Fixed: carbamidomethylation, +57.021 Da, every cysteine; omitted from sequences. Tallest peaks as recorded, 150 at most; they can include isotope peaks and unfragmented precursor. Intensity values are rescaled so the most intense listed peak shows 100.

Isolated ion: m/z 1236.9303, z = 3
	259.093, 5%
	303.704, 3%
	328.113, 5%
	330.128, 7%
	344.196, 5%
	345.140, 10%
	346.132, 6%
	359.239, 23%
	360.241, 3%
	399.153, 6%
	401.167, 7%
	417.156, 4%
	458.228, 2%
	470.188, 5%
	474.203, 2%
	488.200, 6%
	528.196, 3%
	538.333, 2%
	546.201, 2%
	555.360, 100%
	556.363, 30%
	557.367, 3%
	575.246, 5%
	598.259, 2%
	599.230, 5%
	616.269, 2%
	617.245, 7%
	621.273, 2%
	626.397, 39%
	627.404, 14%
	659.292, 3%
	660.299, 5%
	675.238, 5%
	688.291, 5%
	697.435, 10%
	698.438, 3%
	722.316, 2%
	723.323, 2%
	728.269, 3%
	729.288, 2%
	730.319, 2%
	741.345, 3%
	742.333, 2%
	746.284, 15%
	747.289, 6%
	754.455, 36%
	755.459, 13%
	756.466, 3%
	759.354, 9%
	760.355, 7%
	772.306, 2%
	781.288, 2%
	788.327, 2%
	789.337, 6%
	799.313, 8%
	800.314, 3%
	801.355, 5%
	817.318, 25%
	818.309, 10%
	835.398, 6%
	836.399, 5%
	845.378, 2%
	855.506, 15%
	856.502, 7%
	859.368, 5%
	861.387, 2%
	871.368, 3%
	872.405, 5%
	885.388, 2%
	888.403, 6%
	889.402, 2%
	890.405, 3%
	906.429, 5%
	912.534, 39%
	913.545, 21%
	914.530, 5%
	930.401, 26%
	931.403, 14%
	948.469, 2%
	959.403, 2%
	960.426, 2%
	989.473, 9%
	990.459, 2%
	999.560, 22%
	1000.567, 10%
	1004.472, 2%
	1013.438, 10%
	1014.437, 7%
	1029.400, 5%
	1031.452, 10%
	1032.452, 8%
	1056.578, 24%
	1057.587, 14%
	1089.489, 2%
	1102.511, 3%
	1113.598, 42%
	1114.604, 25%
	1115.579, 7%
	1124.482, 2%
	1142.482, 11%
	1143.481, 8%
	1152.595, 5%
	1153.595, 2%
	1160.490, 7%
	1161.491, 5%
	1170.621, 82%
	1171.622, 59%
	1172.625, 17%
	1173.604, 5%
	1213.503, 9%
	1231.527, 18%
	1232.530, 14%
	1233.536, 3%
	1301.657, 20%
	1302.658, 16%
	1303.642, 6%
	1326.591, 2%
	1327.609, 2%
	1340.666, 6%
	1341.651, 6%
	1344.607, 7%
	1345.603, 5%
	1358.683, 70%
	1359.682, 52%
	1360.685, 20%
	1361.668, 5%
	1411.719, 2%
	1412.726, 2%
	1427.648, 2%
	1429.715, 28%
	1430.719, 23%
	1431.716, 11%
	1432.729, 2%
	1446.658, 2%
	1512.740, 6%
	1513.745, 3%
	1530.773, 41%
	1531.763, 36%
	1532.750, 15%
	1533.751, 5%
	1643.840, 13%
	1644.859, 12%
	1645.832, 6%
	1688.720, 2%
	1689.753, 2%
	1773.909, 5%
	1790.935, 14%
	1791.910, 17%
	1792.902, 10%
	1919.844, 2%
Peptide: AAEESEEALTEALTGADMVFITAGMGGGSGTGAAPVIAR
Match confidence: very strong
Modified residues: none | Monoisotopic mass: 3707.7659 Da | Precursor mass error: +0.9 ppm | Explained intensity: 79% | Bonds covered: 28 of 38 | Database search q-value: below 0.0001 | Source protein: Cell division protein FtsZ (ftsZ, A0AAX1K0U4) | Residues: 82-120 | Measured neutral mass: 3707.769 Da
Assignments:
259.093 → EE internal
330.128 → AEE internal
345.140 → TGAD internal
359.239 → y3
360.241 → y3 M+1
401.167 → b4
470.188 → b5-H2O
488.200 → b5
538.333 → y5-NH3
555.360 → y5
556.363 → y5 M+1
557.367 → y5 M+2
599.230 → b6-H2O
617.245 → b6
626.397 → y6
627.404 → y6 M+1
697.435 → y7
698.438 → y7 M+1
728.269 → b7-H2O
746.284 → b7
747.289 → b7 M+1
754.455 → y8
755.459 → y8 M+1
756.466 → y8 M+2
799.313 → b8-H2O
800.314 → b8-H2O M+1
817.318 → b8
855.506 → y9
856.502 → y9 M+1
912.534 → y10
913.545 → y10 M+1
930.401 → b9
931.403 → b9 M+1
999.560 → y11
1000.567 → y11 M+1
1013.438 → b10-H2O
1014.437 → b10-H2O M+1
1031.452 → b10
1032.452 → b10 M+1
1056.578 → y12
1057.587 → y12 M+1
1113.598 → y13
1114.604 → y13 M+1
1142.482 → b11-H2O
1143.481 → b11-H2O M+1
1152.595 → y14-H2O
1153.595 → y14-H2O M+1
1160.490 → b11
1161.491 → b11 M+1
1170.621 → y14
1171.622 → y14 M+1
1172.625 → y14 M+2
1213.503 → b12-H2O
1231.527 → b12
1232.530 → b12 M+1
1233.536 → b12 M+2
1301.657 → y15
1302.658 → y15 M+1
1326.591 → b13-H2O
1340.666 → y16-H2O
1341.651 → y16-NH3
1344.607 → b13
1345.603 → b13 M+1
1358.683 → y16
1359.682 → y16 M+1
1360.685 → y16 M+2
1411.719 → y17-H2O
1412.726 → y17-H2O M+1
1427.648 → b14-H2O
1429.715 → y17
1430.719 → y17 M+1
1431.716 → y17 M+2
1432.729 → y17 M+3
1512.740 → y18-H2O
1513.745 → y18-H2O M+1
1530.773 → y18
1643.840 → y19
1688.720 → b17
1773.909 → y20-NH3
1790.935 → y20

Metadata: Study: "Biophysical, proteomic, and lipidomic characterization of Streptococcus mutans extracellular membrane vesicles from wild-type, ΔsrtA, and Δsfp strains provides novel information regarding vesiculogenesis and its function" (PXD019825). Species sampled: Streptococcus mutans serotype C. Conditions of this sample: material: cytoplasmic membrane; medium: Terleckyj defined medium; genotype: srtA deletion. Enzymatic digestion was performed using trypsin. Instrument: Q Exactive HF.